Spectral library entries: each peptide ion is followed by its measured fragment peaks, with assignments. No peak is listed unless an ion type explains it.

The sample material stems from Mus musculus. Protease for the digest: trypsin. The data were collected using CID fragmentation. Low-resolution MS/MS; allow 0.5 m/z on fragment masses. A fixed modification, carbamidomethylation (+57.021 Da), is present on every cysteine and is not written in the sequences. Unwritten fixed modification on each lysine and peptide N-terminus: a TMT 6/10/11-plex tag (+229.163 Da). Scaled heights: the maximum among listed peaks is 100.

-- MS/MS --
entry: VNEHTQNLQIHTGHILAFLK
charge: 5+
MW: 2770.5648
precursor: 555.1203
M/Z	I(rel)	label
376.29	67	y1
377.28	13	y1+i
489.24	58	y2
490.40	9	y2+i
530.45	13	y12-18^3
564.70	36	y8^2
613.84	38	b14^3
636.32	23	y3
637.30	6	y3+i
651.50	58	b15^3
689.25	60	b16^3 or y4-18
707.21	34	y4
712.93	100	b17^3
761.93	54	b18^3
Estimated confidence: 0.99

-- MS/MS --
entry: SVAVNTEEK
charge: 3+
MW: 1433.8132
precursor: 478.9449
M/Z	I(rel)	label
368.27	4	y4^2
376.17	8	y1
401.31	8	b6^2
425.17	2	y5^2
456.86	21	b7-18^2
465.80	22	b7^2 or y6-18^2
472.95	100	precursor-18^3
505.17	20	y2
506.23	3	y2+i
530.09	6	b8^2
586.16	2	b4
634.18	3	y3
635.20	1	y3+i
700.24	3	b5
Estimated confidence: 0.98

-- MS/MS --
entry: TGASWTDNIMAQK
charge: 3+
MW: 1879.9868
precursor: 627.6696
M/Z	I(rel)	label
353.59	12	y4^2
376.20	34	y1
377.20	6	y1+i
504.21	35	y2
505.24	4	y2+i
575.17	34	y3
576.29	6	y3+i
588.25	100	b9^2
621.65	25	precursor-18^3
653.93	56	b10^2
680.40	8	b11-18^2
689.28	71	b11^2
706.21	39	y4
707.27	8	y4+i
753.30	8	b12^2
1062.26	6	b8
Estimated confidence: 0.99

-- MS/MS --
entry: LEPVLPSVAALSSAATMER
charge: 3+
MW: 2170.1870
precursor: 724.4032
M/Z	I(rel)	label
304.13	9	y2
435.12	18	y3
536.11	38	y4
537.10	8	y4+i
568.32	34	b9^2
603.83	74	y12^2 or b10^2
607.22	39	y5
660.41	88	b11^2
678.14	33	y6
679.19	10	y6+i
703.83	100	b12^2
718.36	22	precursor-18^3
738.30	26	b13-18^2
747.13	10	y7-18 or b13^2
765.12	26	y7
766.31	6	y7+i
773.88	85	b14-18^2
781.42	16	b5
782.87	14	b14^2
818.79	40	b15^2
834.18	5	y8-18
852.25	20	y8
853.20	6	y8+i
868.95	36	b16^2
925.59	44	b17-18^2
934.36	6	b17^2
965.23	8	y9
999.08	11	b18^2
Estimated confidence: 0.99

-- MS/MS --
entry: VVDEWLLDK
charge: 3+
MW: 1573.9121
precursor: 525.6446
M/Z	I(rel)	label
302.78	8	y3^2
376.24	13	y1
377.31	1	y1+i
429.71	4	b5^2
473.18	3	y2-18
486.41	100	b6^2
491.20	59	y2
492.38	6	y2+i
516.88	12	y6^2
542.82	96	b7^2
600.32	10	b8^2
604.33	36	y3
605.28	5	y3+i
858.43	15	b5
971.66	16	b6
Estimated confidence: 0.99

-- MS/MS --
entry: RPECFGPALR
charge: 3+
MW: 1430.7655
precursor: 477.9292
M/Z	I(rel)	label
175.17	12	y1
306.77	17	b3^2
451.22	50	b5-18^2
456.33	16	y4
457.31	6	y4+i
472.01	69	precursor-18^3
489.07	31	b6^2
513.17	30	y5
572.89	100	b8^2
629.70	61	b9^2
Estimated confidence: 0.95